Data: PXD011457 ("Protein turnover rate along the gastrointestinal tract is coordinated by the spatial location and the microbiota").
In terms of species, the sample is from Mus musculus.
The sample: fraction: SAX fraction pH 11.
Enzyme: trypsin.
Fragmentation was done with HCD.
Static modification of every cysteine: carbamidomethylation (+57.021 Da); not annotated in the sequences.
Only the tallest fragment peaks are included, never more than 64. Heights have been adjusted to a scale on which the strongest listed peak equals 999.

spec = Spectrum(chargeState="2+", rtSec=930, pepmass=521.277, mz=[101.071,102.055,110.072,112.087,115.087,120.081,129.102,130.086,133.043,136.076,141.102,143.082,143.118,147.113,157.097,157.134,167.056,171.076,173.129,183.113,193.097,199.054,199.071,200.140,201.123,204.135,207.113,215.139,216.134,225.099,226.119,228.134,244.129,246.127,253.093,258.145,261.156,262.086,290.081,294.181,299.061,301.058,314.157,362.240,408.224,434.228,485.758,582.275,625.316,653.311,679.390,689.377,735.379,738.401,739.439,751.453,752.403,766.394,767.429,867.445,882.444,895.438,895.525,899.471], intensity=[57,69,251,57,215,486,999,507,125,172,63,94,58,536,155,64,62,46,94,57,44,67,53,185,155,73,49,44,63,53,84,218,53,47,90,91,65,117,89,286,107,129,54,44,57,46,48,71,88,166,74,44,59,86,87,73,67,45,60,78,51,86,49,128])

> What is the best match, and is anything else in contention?
AAFTRAYNK (very high)

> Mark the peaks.
129.10	y1-H2O+
147.11	y1+
130.09	y1-NH3+
120.08	imm. F
115.09	a2+
136.08	imm. Y
899.47	y7+
143.08	b2+
895.44	b8+
867.45	a8+
752.40	y6+
261.16	y2+
735.38	y6-NH3+
112.09	imm. R-NH3
244.13	y2-NH3+
882.44	y7-NH3+
485.76	y8++

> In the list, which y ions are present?
y1, y2, y6, y7 and y8.

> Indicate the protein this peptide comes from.
Replication factor C subunit 1 (Rfc1, P35601), residues 1044 to 1052.

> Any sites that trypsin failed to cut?
n = 1; after R5.